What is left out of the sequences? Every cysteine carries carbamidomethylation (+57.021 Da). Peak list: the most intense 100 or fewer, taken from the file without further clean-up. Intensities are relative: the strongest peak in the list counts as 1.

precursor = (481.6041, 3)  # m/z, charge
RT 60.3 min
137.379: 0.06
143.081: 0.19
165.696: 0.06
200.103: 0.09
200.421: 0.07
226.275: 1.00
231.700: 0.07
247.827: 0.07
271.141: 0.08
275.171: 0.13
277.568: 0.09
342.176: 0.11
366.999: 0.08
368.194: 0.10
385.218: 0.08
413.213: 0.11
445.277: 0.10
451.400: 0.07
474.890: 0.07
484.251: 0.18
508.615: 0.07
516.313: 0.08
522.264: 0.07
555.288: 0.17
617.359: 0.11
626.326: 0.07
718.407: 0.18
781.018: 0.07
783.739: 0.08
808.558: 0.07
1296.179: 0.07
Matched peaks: 143.081 [b2], 718.407 [y8], 484.251 [b7], 555.288 [b8], 275.171 [y3], 342.176 [b5], 413.213 [b6], 617.359 [y7], 445.277 [y5], 200.103 [b3], 516.313 [y6], 385.218 [a6], 271.141 [b4], 626.326 [b9]
Peptide: AAGAAAAAAVTTAAVAGK (prob. 99%)
Theoretical neutral mass: 1441.7889 Da; Backbone bonds with an ion: 13 of 17; Neutral mass: 1441.790 Da

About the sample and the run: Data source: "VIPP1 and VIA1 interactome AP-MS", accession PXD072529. Organisms in this study: Synechocystis sp. PCC 6803 and Chlamydomonas reinhardtii. Digitonin lysis, anti-VIPP1 (Protein A Dynabeads) or anti-FLAG M2 immunoprecipitation, SDS-PAGE, in-gel reduction, alkylation and trypsin digestion; nano-LC C18 with Orbitrap Exploris 480 FAIMS DDA or Orbitrap Astral DIA. Sample details: extract: co-immunoprecipitation eluate, in-gel trypsin digest. The digest was prepared with trypsin. Fragmentation type: HCD.